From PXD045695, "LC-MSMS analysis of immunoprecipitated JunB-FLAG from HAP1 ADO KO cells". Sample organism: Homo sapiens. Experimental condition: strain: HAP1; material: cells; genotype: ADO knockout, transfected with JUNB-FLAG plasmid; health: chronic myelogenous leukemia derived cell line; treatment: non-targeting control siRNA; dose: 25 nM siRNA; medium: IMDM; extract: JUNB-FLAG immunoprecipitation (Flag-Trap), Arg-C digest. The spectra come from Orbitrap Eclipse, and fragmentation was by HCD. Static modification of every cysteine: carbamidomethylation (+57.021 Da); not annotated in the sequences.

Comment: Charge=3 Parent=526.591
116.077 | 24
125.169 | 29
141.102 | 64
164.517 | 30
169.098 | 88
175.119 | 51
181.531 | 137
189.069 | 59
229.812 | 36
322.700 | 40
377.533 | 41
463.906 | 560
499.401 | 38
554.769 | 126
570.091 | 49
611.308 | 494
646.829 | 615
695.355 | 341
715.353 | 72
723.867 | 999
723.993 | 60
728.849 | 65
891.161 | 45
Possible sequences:
- MGPAIERMGLSMER [fairly high]
Elemental formula: C64H112N20O20S3; Calculated mass: 1576.7524 Da; Matched intensity: 85%; Source protein: Heterogeneous nuclear ribonucleoprotein M (HNRNPM, P52272); Taxon: Homo sapiens
Identified fragments: 141.102 int. PA-CO | 169.098 int. PA | 175.119 y1 | 189.069 b2 | 463.906 y12^3+ | 554.769 y9^2+ | 611.308 y10^2+ | 646.829 y11^2+ | 695.355 y12^2+ | 715.353 y13-NH3^2+ | 723.867 y13^2+